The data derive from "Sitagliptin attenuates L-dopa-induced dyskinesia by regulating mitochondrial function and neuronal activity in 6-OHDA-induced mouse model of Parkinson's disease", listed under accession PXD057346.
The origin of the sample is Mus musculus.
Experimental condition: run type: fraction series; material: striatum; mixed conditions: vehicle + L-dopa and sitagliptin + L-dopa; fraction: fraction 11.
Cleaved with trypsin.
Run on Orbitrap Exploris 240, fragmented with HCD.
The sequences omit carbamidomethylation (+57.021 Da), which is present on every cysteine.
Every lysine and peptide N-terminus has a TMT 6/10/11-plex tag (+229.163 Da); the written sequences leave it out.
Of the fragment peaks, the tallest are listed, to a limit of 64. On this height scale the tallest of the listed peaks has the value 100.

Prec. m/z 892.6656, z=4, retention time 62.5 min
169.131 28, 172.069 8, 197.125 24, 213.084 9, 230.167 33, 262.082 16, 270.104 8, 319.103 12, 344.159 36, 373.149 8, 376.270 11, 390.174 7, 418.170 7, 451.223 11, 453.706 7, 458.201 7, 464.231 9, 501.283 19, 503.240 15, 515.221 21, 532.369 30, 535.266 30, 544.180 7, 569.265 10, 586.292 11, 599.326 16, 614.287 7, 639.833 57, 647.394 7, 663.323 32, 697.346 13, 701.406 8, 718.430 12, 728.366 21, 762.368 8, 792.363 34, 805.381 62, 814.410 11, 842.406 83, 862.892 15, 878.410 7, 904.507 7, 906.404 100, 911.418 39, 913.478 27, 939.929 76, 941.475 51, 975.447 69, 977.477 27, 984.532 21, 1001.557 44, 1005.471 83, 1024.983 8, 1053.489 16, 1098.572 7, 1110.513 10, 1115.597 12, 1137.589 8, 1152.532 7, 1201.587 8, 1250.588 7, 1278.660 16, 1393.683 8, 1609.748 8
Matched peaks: 376.270 = y1 +K | 532.369 = y2 +R | 647.394 = y3 +D | 718.430 = y4 +A | 904.507 = y5 +W | 1001.557 = y6 +P | 501.283 = y6^2 | 1115.597 = y7 +N | 1278.660 = y8 +Y | 639.833 = y8^2 | 1393.683 = y9 +D | 697.346 = y9^2 | 1609.748 = y11 +SE | 805.381 = y11^2 | 862.892 = y12^2 +D | 911.418 = y13^2 +P | 939.929 = y14^2 +G | 975.447 = y15^2 +A | 1024.983 = y16^2 +V | 1053.489 = y17^2 +G | 1110.513 = y18^2 +N | 464.231 = b2 +M(ox)S | 535.266 = b3 +A | 663.323 = b4 +Q | 792.363 = b5 +E | 906.404 = b6 +N | 1005.471 = b7 +V | 1201.587 = b9 +PV | 701.406 = y4-NH3 | 984.532 = y6-NH3 | 1098.572 = y7-NH3 | 599.326 = b4-CH4SO | 728.366 = b5-CH4SO | 842.406 = b6-CH4SO | 941.475 = b7-CH4SO | 1137.589 = b9-CH4SO | 878.410 = a6 | 977.477 = a7 | 169.131 = internal VP-CO | 172.069 = internal NG | 197.125 = internal VP | 213.084 = internal PD | 262.082 = internal M(ox)N | 270.104 = internal GPD | 319.103 = internal M(ox)NG | 344.159 = internal PVM(ox) | 418.170 = internal VM(ox)NG | 458.201 = internal PVM(ox)N | 515.221 = internal PVM(ox)NG | 544.180 = internal PDSED | 614.287 = internal PVM(ox)NGV | 230.167 = cleaved tag
Rank 1: M(ox)SAQENVPVM(ox)NGVAGPDSEDYNPWADRK
Confidence: 99%
Competing matches: nothing close
PTMs: oxidation on M1 and oxidation on M10 | Molecular formula: C146[13C]8H237N39[15N]2O52S2 | Calculated monoisotopic mass: 3566.6812 Da | Mass error: -13.4 ppm | Intensity explained: 91% | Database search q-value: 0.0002 | Protein: BAR/IMD domain-containing adapter protein 2 (Baiap2, Q8BKX1) | Protein's organism: Mus musculus | Observed mass: 3566.633 Da